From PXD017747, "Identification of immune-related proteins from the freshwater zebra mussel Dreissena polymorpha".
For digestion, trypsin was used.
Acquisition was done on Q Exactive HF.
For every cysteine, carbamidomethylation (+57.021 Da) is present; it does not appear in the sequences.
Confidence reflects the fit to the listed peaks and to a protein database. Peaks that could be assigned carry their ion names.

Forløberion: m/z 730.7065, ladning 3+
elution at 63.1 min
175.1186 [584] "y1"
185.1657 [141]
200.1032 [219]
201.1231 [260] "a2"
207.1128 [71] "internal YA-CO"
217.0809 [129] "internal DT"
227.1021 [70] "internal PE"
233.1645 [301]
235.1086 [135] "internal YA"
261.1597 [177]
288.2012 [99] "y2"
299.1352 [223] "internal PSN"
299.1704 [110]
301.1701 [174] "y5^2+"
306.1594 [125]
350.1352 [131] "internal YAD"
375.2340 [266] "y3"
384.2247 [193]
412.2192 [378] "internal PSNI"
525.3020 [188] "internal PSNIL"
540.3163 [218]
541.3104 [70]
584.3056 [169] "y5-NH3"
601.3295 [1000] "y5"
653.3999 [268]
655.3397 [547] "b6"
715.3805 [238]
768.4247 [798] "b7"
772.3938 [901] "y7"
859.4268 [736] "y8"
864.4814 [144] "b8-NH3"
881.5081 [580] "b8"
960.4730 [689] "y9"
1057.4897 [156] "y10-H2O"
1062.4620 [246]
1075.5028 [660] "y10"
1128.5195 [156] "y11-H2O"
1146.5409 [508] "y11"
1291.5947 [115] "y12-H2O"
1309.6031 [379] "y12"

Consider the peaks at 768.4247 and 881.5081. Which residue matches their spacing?
Delta = 113.0834; match: leucine or isoleucine (L/I) (residue mass 113.0841).

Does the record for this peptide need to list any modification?
None.

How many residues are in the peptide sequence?
Residue count: 20.

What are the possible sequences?
DLKPSNILYADTSGNPESLR
Reliability: 0.99

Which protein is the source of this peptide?
Ribosomal protein S6 kinase (DPMN_046043, A0A9D4I1X2), residues 533 to 552.